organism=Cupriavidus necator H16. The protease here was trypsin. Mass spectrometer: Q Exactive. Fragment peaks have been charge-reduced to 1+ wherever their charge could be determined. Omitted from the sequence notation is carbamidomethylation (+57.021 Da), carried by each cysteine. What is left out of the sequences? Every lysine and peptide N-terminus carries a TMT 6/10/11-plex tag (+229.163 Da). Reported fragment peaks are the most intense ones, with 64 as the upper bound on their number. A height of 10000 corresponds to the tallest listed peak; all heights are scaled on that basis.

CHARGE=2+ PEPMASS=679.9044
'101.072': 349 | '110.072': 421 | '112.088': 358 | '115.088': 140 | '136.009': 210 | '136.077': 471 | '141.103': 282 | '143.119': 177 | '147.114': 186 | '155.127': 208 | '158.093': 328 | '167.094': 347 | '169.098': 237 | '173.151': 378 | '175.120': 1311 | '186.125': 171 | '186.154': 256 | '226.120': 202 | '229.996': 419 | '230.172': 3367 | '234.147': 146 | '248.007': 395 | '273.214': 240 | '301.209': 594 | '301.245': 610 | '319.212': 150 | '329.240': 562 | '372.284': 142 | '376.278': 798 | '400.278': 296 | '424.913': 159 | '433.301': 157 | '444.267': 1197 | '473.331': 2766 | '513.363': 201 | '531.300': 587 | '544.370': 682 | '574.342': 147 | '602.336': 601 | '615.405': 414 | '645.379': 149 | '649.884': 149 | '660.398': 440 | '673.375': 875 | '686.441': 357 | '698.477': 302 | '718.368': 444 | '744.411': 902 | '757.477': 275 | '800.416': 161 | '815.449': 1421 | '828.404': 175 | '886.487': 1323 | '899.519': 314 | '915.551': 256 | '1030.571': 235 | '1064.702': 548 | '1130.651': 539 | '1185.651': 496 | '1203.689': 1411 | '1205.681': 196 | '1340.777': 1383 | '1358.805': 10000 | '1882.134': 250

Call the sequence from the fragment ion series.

Precursor neutral mass is 1357.794 Da (m/z 679.9044, charge state 2+).

From the C-terminus, the y series, with water plus one proton (19.018) as its origin:
y1 376.278: +357.260 = K(+229.16)
y2 473.331: +97.053 = P
y3 544.370: +71.039 = A
y4 615.405: +71.035 = A
y5 686.441: +71.036 = A
y6 757.477: +71.036 = A
y8 915.551: +158.074 = maybe A + S, or G + T; order not shown
y9 1030.571: +115.020 = D
From the final y ion to the whole peptide (MH+): 328.23 = V with the terminal +229.16

b ladder, starting at 1.007 for a proton, read from the N-terminus:
b1 329.240: +328.233 = V with the terminal +229.16
b2 444.267: +115.027 = D
b3 531.300: +87.033 = S
b4 602.336: +71.036 = A
b5 673.375: +71.039 = A
b6 744.411: +71.036 = A
b7 815.449: +71.038 = A
b8 886.487: +71.038 = A
How far from the last b ion to MH+ minus water? 454.30 = maybe K(+229.16) + P; order not shown

The peptide comes out as VDSAAAAAPK, calculated mass 1357.797 Da.

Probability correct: 0.99
Peak labels: y1+ = 376.278; y2+ = 473.331; y3+ = 544.370; y4+ = 615.405; y5+ = 686.441; y6+ = 757.477; y8+ = 915.551; y9+ = 1030.571; b1+ = 329.240; b2+ = 444.267; b3+ = 531.300; b4+ = 602.336; b5+ = 673.375; b6+ = 744.411; b7+ = 815.449; b8+ = 886.487; a1+ = 301.245; a4+ = 574.342; a5+ = 645.379; prec+ = 1358.805; cleaved tag = 230.172